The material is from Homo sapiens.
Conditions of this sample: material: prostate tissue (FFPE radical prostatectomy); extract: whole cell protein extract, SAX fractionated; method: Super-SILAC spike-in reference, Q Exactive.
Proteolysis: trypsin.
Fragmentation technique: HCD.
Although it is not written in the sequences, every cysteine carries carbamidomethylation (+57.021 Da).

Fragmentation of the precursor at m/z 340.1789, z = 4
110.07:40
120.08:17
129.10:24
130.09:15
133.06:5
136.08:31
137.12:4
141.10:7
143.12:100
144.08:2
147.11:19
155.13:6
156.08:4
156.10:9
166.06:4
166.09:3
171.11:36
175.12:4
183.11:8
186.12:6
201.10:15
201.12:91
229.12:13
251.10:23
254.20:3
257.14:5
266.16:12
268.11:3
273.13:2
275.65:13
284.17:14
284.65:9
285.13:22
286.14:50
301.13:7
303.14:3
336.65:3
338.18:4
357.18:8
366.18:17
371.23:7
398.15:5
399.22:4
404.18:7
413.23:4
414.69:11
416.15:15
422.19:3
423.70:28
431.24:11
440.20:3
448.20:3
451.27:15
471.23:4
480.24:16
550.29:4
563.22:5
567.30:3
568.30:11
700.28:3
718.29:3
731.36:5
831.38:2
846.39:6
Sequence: GIDILDYHFHK
Certainty: very strong, 99%
Not ruled out: none in contention
Modified residues: none; Formula: C64H92N16O17; Theoretical neutral mass: 1356.6826 Da; Order not fixed by the main ion series: G1-I2
Explained peaks: y1 +K 147.11, y2 +H 284.17, y3 +F 431.24, y4 +H 568.30, y4++ 284.65, y5 +Y 731.36, y5++ 366.18, y6 +D 846.39, y6++ 423.70, y7++ +L 480.24, b2 +GI 171.11, b3 +D 286.14, b4 +I 399.22, y1-H2O 129.10, y1-NH3 130.09, y2-H2O 266.16, y4-H2O 550.29, y6-H2O++ 414.69, y7-H2O++ 471.23, a2 143.12, a4 371.23, int(ID-CO) 201.12, int(ID) 229.12, int(HF-CO) 257.14, int(YH-CO) 273.13, int(HF) 285.13, int(YH) 301.13, int(DYH) 416.15, int(HFH) 422.19, int(YHF) 448.20, int(DYHF) 563.22, Imm-H 110.07, Imm-F 120.08, Imm-Y 136.08